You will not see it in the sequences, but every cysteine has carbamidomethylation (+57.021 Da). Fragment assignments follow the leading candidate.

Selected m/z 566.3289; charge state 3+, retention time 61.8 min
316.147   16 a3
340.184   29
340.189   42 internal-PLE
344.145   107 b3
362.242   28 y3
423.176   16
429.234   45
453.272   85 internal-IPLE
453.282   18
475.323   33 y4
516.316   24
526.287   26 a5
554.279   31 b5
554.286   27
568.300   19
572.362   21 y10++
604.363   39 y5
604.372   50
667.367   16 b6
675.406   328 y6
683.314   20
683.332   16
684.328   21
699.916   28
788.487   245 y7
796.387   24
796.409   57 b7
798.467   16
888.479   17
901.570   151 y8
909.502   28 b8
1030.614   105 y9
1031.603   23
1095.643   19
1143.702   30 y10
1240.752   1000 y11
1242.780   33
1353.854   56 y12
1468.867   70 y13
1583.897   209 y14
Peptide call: IDDIPLELIAEISKK (0.99)
Explained intensity: 86%
Backbone bonds with an ion: 12 of 14
Protein match: DUF1801 domain-containing protein (D1632_00045, A0A3M7LF43)
Organism: Chryseobacterium nematophagum
Residues the ladder does not order: S13-K15

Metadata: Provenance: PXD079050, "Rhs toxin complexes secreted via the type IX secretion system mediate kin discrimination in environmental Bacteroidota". Biological source: Chryseobacterium nematophagum. Sample conditions: material: culture supernatant (secreted proteins); time: overnight culture; extract: TCA precipitation. Proteolysis: trypsin. Measured on timsTOF HT.